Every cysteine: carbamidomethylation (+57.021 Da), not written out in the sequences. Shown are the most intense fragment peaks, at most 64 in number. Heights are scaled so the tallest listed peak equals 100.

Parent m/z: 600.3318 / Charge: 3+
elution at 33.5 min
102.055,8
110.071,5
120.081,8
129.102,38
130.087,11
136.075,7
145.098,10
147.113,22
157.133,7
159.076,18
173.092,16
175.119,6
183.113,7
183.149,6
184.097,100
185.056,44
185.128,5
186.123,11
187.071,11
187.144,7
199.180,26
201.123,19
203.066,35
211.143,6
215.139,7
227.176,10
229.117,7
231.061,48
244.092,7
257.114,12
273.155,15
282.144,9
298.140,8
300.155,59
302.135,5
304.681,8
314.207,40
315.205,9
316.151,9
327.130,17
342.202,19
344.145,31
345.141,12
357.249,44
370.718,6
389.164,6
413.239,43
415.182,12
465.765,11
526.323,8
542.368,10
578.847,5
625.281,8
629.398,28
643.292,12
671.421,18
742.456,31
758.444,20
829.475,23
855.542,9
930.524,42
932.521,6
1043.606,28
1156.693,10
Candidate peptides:
1. DDLAK[+100.0160]IITAESGKPLK - 99%
Mods: succinylation on K5; Chemical formula: C79H135N19O28; Matched intensity: 54%; Bonds covered: 12 of 15; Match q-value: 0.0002; Protein match: Succinate-semialdehyde dehydrogenase, mitochondrial (Aldh5a1, Q8BWF0); Organism: Mus musculus; Order not shown by the fragments: G12-K13, P14-L15
Ions assigned:
- 102.055: imm. E
- 129.102: y1-18
- 130.087: y1-17
- 147.113: y1
- 203.066: a2
- 231.061: b2
- 273.155: internal SGK
- 300.155: internal DLA
- 302.135: internal TAE
- 315.205: y6^2
- 316.151: a3
- 344.145: b3
- 345.141: internal AESG
- 357.249: y3
- 370.718: y7-18^2
- 389.164: internal TAES
- 413.239: internal LAK[+100.0160]
- 415.182: b4
- 465.765: y9^2
- 526.323: internal LAK[+100.0160]I
- 542.368: y5
- 578.847: y11^2
- 625.281: b5-18
- 629.398: y6
- 643.292: b5
- 758.444: y7
- 829.475: y8
- 930.524: y9
- 1043.606: y10
- 1156.693: y11

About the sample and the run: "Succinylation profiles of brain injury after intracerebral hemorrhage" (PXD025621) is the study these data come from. The material is from Mus musculus. Sample details: strain: C57BL/6; material: brain tissue; treatment: sham (saline injection); time: 3 days after surgery; extract: succinyllysine-enriched peptides. Proteolysis: trypsin. Precursors were fragmented using HCD; instrument: Q Exactive HF.